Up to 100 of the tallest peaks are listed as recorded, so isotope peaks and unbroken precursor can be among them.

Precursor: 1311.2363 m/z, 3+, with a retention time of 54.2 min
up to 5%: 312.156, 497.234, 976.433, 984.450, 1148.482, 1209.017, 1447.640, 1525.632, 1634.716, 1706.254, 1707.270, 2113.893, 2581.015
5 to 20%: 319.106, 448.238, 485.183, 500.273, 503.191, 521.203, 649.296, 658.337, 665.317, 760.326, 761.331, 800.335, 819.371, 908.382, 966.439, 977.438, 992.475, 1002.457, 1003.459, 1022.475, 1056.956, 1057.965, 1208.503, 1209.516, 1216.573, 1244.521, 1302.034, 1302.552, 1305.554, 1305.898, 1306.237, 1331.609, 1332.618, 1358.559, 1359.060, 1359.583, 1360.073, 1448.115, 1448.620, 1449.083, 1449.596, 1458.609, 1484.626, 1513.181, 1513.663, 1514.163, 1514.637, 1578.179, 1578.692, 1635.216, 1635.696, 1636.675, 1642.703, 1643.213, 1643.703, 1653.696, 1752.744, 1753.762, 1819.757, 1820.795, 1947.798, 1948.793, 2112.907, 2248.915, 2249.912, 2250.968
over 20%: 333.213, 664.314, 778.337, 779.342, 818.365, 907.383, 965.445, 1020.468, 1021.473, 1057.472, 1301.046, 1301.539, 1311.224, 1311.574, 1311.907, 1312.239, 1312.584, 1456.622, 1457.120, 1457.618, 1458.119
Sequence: TTC(cam)GTKEEIPVDNAGMDC(cam)SIVQC(cam)REDSVDSEDSVK (near certain)
Chemical formula: C155H255N45O66S4 | Calculated monoisotopic mass: 3930.6864 Da | Intensity explained: 65% | Backbone bonds with an ion: 18 of 34 | Protein match: Uncharacterized protein (DPMN_108189, A0A9D4QKP6) | Observed mass: 3930.687 Da | Residues whose order the peaks leave open: T1-T5, P10-V11, N13-A14, G15-D17, C18-I20, C23-R24, E25-D26, S27-V28, S30-E31, S33-K35
Peaks accounted for: 312.156 int PVD | 319.106 int TC(cam)G | 333.213 y3 | 448.238 y4 | 497.234 int PVDNA | 500.273 int KEEI | 503.191 b5-H2O | 521.203 b5 | 649.296 b6 | 664.314 y6 | 665.317 y6 isotope | 760.326 b7-H2O | 761.331 b7-H2O isotope | 778.337 b7 | 779.342 y7 | 907.383 b8 | 908.382 b8 isotope | 965.445 y9 | 992.475 a9 | 1002.457 b9-H2O | 1003.459 b9-H2O isotope | 1020.468 b9 | 1021.473 b9 isotope | 1022.475 b9 2nd isotope | 1056.956 y18^2 | 1208.503 y21^2 | 1209.516 y11 | 1216.573 b11 | 1301.046 y23^2 | 1301.539 y23^2 isotope | 1302.034 y23^2 2nd isotope | 1305.554 precursor-NH3^3 | 1305.898 precursor-NH3^3 isotope | 1306.237 precursor-NH3^3 2nd isotope | 1331.609 b12 | 1332.618 b12 isotope | 1358.559 y24^2 | 1359.060 y24^2 isotope | 1448.115 y26-NH3^2 | 1448.620 y26-NH3^2 isotope | 1456.622 y26^2 | 1457.120 y26^2 isotope | 1457.618 y26^2 2nd isotope | 1458.119 y26^2 3rd isotope | 1513.181 y27^2 | 1525.632 y13 | 1635.696 y14-H2O | 1636.675 y14-NH3 | 1653.696 y14 | 1706.254 y30^2 | 1752.744 y15 | 1753.762 y15 isotope | 1819.757 b17 | 2112.907 y18 | 2113.893 y18 isotope

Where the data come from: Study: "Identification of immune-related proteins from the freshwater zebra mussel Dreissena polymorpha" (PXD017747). The origin of the sample is Dreissena polymorpha. Enzyme used for proteolysis: trypsin. Acquired on Q Exactive HF.